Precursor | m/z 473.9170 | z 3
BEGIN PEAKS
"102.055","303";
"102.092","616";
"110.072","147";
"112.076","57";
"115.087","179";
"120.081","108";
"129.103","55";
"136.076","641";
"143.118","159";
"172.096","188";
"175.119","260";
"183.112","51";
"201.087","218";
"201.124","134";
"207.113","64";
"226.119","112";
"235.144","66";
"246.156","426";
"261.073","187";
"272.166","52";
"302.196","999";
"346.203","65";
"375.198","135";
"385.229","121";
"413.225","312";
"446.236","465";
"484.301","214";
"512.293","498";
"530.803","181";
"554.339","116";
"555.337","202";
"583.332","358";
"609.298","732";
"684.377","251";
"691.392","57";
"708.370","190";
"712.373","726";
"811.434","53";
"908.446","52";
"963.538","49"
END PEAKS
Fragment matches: {"y(5)+": 609.30, "b(8)+": 712.37, "immonium Y": 136.08, "b(6)+": 512.29, "y(4)+": 446.24, "y(2)+": 246.16, "b(7)+": 583.33, "b(5)+": 413.23, "immonium E": 102.06, "y(1)+": 175.12, "a(8)+": 684.38, "int(AE)": 201.09, "a(6)+": 484.30, "a(7)+": 555.34, "y(6)+": 708.37, "y(3)+": 375.20, "a(5)+": 385.23, "b(5)++": 207.11, "b(9)+": 811.43, "y(8)+": 908.45}
Match: RAGGAVAEVYAEAR
Reliability: 0.99
Chemical formula: C60H98N20O20; Mass error: +1.8 ppm; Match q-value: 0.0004; Measured neutral mass: 1418.729 Da; Order not fixed by the main ion series: R1-A5

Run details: Conditions of this sample: organism: Mycobacterium smegmatis; material: cell lysate immunoprecipitate; treatment: anti-FLAG pull-down; time: 12 h growth. Protease for the digest: trypsin. The instrument was orbitrap, and the fragmentation method was HCD.